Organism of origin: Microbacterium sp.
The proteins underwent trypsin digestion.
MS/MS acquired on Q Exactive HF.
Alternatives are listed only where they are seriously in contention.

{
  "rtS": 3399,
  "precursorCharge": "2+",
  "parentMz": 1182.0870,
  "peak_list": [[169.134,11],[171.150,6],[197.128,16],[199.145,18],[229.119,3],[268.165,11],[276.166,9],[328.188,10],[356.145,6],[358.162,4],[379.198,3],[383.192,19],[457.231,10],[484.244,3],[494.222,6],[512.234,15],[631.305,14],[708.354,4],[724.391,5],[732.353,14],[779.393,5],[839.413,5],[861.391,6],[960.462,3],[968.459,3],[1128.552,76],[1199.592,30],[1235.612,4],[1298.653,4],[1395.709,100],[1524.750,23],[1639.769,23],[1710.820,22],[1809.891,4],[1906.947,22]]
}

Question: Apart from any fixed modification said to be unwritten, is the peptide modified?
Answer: None to report.

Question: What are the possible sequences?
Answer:
1. VVEEPVADEPVAPAVETPEETR (99%)

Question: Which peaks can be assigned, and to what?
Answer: 1395.709 y13; 1128.552 y10; 1199.592 y11; 1639.769 y15; 1524.750 y14; 1906.947 y18; 1710.820 y16; 383.192 internal PVAD; 199.145 b2; 197.128 internal PV; 512.234 internal PVADE; 631.305 y5; 732.353 y6; 268.165 internal PVA; 169.134 internal PV-CO; 457.231 b4; 328.188 b3; 276.166 y2; 171.150 a2; 356.145 internal EEP; 861.391 y7; 839.413 b8; 724.391 b7; 1235.612 b12; 358.162 internal VEE; 1298.653 y12; 1809.891 y17; 960.462 y8; 968.459 b9; 229.119 internal VE

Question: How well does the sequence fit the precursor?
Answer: A theoretical m/z of 1182.0843 puts the error at +2.3 ppm.

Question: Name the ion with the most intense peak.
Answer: The peak at m/z 1395.709 is the ion y13, which here means the last 13 residues (PVAPAVETPEETR), charge 1+.